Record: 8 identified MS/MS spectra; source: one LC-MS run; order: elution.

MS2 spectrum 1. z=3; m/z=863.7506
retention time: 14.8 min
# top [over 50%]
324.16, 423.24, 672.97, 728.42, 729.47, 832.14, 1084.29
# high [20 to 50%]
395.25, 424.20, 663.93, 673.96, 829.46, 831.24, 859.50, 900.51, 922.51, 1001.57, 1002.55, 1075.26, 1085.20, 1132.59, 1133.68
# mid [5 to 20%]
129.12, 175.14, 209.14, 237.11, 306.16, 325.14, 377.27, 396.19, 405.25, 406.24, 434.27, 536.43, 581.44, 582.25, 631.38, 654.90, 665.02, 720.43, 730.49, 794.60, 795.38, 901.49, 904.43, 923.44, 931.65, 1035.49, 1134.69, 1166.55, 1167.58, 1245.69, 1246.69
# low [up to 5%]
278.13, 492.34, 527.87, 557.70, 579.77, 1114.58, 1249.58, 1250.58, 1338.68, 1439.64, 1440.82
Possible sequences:
#1 EGHVPGAAHSEGSQIMTATPPQTSAK, 99%
Precursor error: +0.4 ppm
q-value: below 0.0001
Protein's organism: Mus musculus
Precursor neutral mass: 2588.230 Da
Order not shown by the fragments: E1-H3, G6-Q14, P21-K26
Assigned peaks:
  631.38 y6
  728.42 y7
  829.46 y8
  900.51 y9
  1001.57 y10
  1132.59 y11
  1245.69 y12
  1035.49 y21(2+)
  1084.29 y22(2+)
  324.16 b3
  423.24 b4
  672.97 b14(2+)
  931.65 b19(2+)
  129.12 y1-H2O
  1114.58 y11-H2O
  1075.26 y22-H2O(2+)
  306.16 b3-H2O
  405.25 b4-H2O
  663.93 b14-H2O(2+)
  1439.64 b15-H2O
  720.43 b15-H2O(2+)
  922.51 b19-H2O(2+)
  395.25 a4
  424.20 b4 isotope
  901.49 y9 isotope
  1002.55 y10 isotope
  1246.69 y12 isotope
  1440.82 b15-H2O isotope

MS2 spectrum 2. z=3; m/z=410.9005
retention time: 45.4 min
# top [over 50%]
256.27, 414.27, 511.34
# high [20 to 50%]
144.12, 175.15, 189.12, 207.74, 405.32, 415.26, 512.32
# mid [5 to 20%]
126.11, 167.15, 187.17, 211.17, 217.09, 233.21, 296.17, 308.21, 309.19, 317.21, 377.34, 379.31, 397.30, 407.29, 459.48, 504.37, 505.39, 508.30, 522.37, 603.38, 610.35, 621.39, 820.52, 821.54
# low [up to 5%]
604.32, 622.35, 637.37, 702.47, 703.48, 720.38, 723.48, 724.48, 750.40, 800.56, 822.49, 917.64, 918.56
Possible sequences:
#1 DTPPPLVPPAAR, 99%
Precursor error: +2.3 ppm
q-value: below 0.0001
Protein's organism: Mus musculus
Precursor neutral mass: 1229.680 Da
Order not shown by the fragments: D1-T2
Assigned peaks:
  175.15 y1
  317.21 y3
  414.27 y4
  207.74 y4(2+)
  511.34 y5
  256.27 y5(2+)
  610.35 y6
  723.48 y7
  820.52 y8
  917.64 y9
  459.48 y9(2+)
  217.09 b2
  508.30 b5
  621.39 b6
  720.38 b7
  397.30 y4-NH3
  296.17 b3-H2O
  603.38 b6-H2O
  702.47 b7-H2O
  189.12 a2
  415.26 y4 isotope
  512.32 y5 isotope
  604.32 b6-H2O isotope
  622.35 b6 isotope
  703.48 b7-H2O isotope
  724.48 y7 isotope
  821.54 y8 isotope
  918.56 y9 isotope

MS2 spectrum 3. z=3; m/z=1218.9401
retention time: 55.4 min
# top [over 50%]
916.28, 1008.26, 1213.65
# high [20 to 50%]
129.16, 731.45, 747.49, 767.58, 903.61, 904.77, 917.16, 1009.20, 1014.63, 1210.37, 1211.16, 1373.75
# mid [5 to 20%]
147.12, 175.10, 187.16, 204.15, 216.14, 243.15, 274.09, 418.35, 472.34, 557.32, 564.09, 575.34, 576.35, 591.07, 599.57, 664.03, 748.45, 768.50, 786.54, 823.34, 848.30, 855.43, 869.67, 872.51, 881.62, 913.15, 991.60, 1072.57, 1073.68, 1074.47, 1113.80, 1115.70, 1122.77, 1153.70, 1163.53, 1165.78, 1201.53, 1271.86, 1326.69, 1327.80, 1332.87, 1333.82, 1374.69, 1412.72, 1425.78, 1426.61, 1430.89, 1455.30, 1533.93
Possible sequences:
#1 SVERLPSVEEAEVSKPSPPASKDEDEDFQAILR, 90%
Precursor error: -2.1 ppm
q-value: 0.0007
Protein's organism: Mus musculus
Precursor neutral mass: 3653.798 Da
Order not shown by the fragments: S1-V2, E3-E10, S14-K15, P18-D23, E24-D25, E26-D27, F28-L32
Assigned peaks:
  175.10 y1
  747.49 y6
  991.60 y8
  916.28 y16(2+)
  1008.26 y18(2+)
  1115.70 y20(2+)
  187.16 b2
  564.09 b10(2+)
  599.57 b11(2+)
  1326.69 b12
  664.03 b12(2+)
  1425.78 b13
  869.67 b16(2+)
  913.15 b17(2+)
  1210.37 b23(2+)
  1332.87 b25(2+)
  1201.53 b23-H2O(2+)
  557.32 a5
  748.45 y6 isotope
  1327.80 b12 isotope
  1426.61 b13 isotope

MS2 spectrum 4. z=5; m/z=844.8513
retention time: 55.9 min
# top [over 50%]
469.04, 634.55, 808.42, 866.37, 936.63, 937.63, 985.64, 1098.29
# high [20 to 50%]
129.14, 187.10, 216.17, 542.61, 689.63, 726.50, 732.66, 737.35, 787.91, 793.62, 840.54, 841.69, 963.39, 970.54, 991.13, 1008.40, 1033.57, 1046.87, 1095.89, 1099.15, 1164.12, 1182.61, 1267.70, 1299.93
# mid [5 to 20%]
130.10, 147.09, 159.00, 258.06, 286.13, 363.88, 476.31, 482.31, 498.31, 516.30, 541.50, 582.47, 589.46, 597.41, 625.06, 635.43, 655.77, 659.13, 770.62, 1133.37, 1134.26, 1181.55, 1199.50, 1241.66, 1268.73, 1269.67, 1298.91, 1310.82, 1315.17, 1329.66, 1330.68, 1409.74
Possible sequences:
#1 SVVSHSLTTLGVEVSKPPPQHDKIEASEPSFPLHESILK, 90%
Precursor error: +0.9 ppm
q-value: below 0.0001
Protein's organism: Mus musculus
Precursor neutral mass: 4219.220 Da
Order not shown by the fragments: S1-V2, S4-S6, L7-V12, S15-K16, P17-I24, E25-E28, P29-S30, P32-L33, E35-L38
Assigned peaks:
  147.09 y1
  589.46 y5
  726.50 y6
  363.88 y6(2+)
  936.63 y8
  469.04 y8(2+)
  542.61 y9(2+)
  1267.70 y11
  634.55 y11(2+)
  1298.91 y23(2+)
  866.37 y23(3+)
  187.10 b2
  286.13 b3
  597.41 b6
  1181.55 b12
  1310.82 b13
  655.77 b13(2+)
  1409.74 b14
  1269.67 b24(2+)
  1095.89 b31(3+)
  129.14 y1-H2O
  159.00 a2
  258.06 a3
  482.31 a5
  1046.87 b30(3+) or y28(3+)
  937.63 y8 isotope
  1268.73 y11 isotope

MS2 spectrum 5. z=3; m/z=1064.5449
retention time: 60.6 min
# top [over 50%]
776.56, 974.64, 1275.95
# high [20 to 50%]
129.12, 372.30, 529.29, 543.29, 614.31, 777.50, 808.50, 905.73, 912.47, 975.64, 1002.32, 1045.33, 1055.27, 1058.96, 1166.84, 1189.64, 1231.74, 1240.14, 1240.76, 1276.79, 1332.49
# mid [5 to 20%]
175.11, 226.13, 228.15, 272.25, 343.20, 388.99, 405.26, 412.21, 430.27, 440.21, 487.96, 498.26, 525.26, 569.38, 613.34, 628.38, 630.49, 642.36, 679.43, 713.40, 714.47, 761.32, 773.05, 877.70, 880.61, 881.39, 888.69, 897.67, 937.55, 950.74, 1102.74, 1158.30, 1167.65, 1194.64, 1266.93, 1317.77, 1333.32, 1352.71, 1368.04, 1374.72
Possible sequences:
#1 GAVDDAIAFGEKTDQEGLNASQPTPPPLPKK, 99%
Precursor error: -0.5 ppm
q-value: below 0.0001
Protein's organism: Mus musculus
Precursor neutral mass: 3190.613 Da
Order not shown by the fragments: G1-A2, G10-E16, G17-L18, N19-A20, P26-L28, P29-K31
Assigned peaks:
  372.30 y3
  679.43 y6
  776.56 y7
  388.99 y7(2+)
  877.70 y8
  974.64 y9
  487.96 y9(2+)
  1102.74 y10
  1189.64 y11
  1374.72 y13
  773.05 y15(2+)
  1166.84 y22(2+)
  1240.14 y23(2+)
  1275.95 y24(2+)
  1332.49 y25(2+)
  888.69 y25(3+)
  1368.04 y26(2+)
  912.47 y26(3+)
  129.12 b2
  228.15 b3
  343.20 b4
  529.29 b6
  642.36 b7
  713.40 b8
  1002.32 b20(2+)
  440.21 b5-H2O
  430.27 a5
  614.31 a7
  1058.96 precursor-H2O(3+)
  777.50 y7 isotope
  975.64 y9 isotope

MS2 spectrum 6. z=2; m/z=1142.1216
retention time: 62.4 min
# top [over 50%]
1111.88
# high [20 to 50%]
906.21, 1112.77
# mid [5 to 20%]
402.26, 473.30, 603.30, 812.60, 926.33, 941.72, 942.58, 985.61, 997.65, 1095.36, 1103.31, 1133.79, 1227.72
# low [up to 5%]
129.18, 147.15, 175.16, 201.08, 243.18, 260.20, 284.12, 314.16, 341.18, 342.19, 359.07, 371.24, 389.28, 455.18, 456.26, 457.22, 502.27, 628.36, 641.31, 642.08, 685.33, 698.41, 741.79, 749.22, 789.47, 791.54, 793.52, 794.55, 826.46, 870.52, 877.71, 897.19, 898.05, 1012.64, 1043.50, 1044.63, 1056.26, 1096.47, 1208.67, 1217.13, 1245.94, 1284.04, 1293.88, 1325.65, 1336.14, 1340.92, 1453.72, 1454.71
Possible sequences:
#1 SSINAPQNMLNKPVSVTLELK, 99%
Precursor error: -0.8 ppm
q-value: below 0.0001
Protein's organism: Mus musculus
Precursor neutral mass: 2282.229 Da
Order not shown by the fragments: I3-N4, P6-Q7, N8-M9, N11-K12, P13-V14, S15-V16, E19-K21
Assigned peaks:
  389.28 y3
  502.27 y4
  603.30 y5
  789.47 y7
  985.61 y9
  1227.72 y11
  1340.92 y12
  793.52 y14(2+)
  906.21 y16(2+)
  941.72 y17(2+)
  175.16 b2
  402.26 b4
  473.30 b5
  698.41 b7
  129.18 y1-H2O
  243.18 y2-NH3
  371.24 y3-H2O
  870.52 y8-H2O
  455.18 b5-H2O

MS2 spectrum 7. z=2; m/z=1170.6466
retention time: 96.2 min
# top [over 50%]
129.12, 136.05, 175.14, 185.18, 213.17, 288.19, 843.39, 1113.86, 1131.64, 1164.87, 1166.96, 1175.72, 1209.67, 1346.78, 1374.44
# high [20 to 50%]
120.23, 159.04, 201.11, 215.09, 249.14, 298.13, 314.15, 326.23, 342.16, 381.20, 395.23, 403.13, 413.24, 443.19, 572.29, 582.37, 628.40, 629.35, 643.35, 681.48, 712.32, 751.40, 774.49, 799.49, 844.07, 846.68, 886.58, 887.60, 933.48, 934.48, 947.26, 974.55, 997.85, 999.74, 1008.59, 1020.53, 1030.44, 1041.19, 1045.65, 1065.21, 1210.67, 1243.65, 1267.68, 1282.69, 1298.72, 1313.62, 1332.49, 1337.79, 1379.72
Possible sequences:
#1 IVLSLEPLEHPLISSPSFFSK, 99%
Precursor error: +0.4 ppm
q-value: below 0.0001
Protein's organism: Mus musculus
Precursor neutral mass: 2339.279 Da
Order not shown by the fragments: I1-V2, L5-E9, P11-I13, P16-F18, F19-K21
Assigned peaks:
  381.20 y3
  712.32 y6
  799.49 y7
  886.58 y8
  1209.67 y11
  1346.78 y12
  213.17 b2
  326.23 b3
  413.24 b4
  1131.64 b10
  129.12 y1-H2O
  185.18 a2
  120.23 imm F
  1210.67 y11 isotope

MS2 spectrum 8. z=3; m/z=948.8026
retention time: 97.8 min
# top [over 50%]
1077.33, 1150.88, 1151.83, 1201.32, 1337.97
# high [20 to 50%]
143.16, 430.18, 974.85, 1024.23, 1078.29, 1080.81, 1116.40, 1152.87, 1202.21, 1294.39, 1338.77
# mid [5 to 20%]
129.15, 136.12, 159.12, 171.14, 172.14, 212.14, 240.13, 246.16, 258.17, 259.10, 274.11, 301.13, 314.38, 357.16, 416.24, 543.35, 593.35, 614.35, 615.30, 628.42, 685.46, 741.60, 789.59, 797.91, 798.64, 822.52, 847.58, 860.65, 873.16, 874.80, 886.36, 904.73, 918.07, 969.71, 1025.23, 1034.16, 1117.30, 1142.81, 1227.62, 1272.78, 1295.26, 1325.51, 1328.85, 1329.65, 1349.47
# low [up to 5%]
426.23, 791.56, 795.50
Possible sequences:
#1 AVSWTFSEENVIREFNLNELYQR, 99%
Precursor error: -0.7 ppm
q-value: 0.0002
Protein's organism: Mus musculus
Precursor neutral mass: 2843.386 Da
Order not shown by the fragments: A1-V2, S7-E9, E14-L17, N18-R23
Assigned peaks:
  822.52 y6
  1325.51 y10
  741.60 y11(2+)
  797.91 y12(2+)
  847.58 y13(2+)
  904.73 y14(2+)
  1077.33 y17(2+)
  1150.88 y18(2+)
  1201.32 y19(2+)
  1294.39 y20(2+)
  1337.97 y21(2+)
  171.14 b2
  258.17 b3
  1328.85 y21-H2O(2+)
  240.13 b3-H2O
  426.23 b4-H2O
  143.16 a2
  416.24 a4
  136.12 imm Y
  159.12 imm W

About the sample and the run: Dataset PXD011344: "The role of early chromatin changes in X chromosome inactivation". The sample was prepared from Mus musculus. The study examines the order of chromatin and transcription changes during X chromosome loss of activity, induced by doxycycline-driven Xist expression in female mouse embryonic stem cells. To find HDAC3 interaction partners, anti-FLAG immunoprecipitations from endogenously 3xFLAG-tagged HDAC3 cells were compared with untagged parental cells by label-free mass spectrometry, in five replicates each. Experimental condition: strain: TX1072 female embryonic stem cell line or derived clone; material: embryonic stem cell nuclear extract; extract: anti-FLAG immunoprecipitation, on-bead digest. The digesting enzyme was trypsin. The fragmentation method was HCD, and the measurements were made on Orbitrap Fusion. MS2 resolution: low (0.5 m/z tolerance).